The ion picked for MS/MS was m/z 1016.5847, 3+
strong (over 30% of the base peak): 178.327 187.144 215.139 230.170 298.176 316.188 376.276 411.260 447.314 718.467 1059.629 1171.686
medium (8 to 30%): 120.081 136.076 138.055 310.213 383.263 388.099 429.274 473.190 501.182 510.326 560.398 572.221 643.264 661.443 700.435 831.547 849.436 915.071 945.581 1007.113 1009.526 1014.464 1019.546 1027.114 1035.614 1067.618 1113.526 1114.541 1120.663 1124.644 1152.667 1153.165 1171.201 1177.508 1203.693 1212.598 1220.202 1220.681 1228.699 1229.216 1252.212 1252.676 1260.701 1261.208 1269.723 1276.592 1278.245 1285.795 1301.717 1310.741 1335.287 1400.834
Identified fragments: 376.28 = y1 +K[+229.1629], 447.31 = y2 +A, 560.40 = y3 +I, 661.44 = y4 +T, 718.47 = y5 +G, 831.55 = y6 +L, 945.58 = y7 +N, 1059.63 = y8 +N, 1285.80 = y10 +LI, 1400.83 = y11 +D, 915.07 = y13++ +K[+229.1629]A, 1067.62 = y16++ +GM[+15.9949]T, 1152.67 = y18++ +GI, 1260.70 = y20++ +DT, 215.14 = b2 +TL, 316.19 = b3 +T, 429.27 = b4 +I, 1035.61 = y16-CH4SO++, 1252.21 = y20-NH3++, 1301.72 = y21-NH3++, 298.18 = b3-H2O, 411.26 = b4-H2O, 510.33 = b5-H2O, 187.14 = a2, 230.17 = intact tag, 1153.17 = y18++ 13C, 1261.21 = y20++ 13C
Peptide: TLTIVDTGIGM[+15.9949]TK[+229.1629]ADLINNLGTIAK[+229.1629] - 50% / TLTLVDTGIGM[+15.9949]TK[+229.1629]ADLINNLGTIAK[+229.1629] - 50%
I/L variants: identical fragment masses.
Neutral mass: 3046.732 Da

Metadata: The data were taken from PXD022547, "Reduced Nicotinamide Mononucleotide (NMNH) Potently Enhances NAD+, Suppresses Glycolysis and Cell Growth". This sample is of Homo sapiens origin. Recorded for this sample: material: cultured cells. Proteolysis: trypsin. Setup: Orbitrap Fusion Lumos, HCD.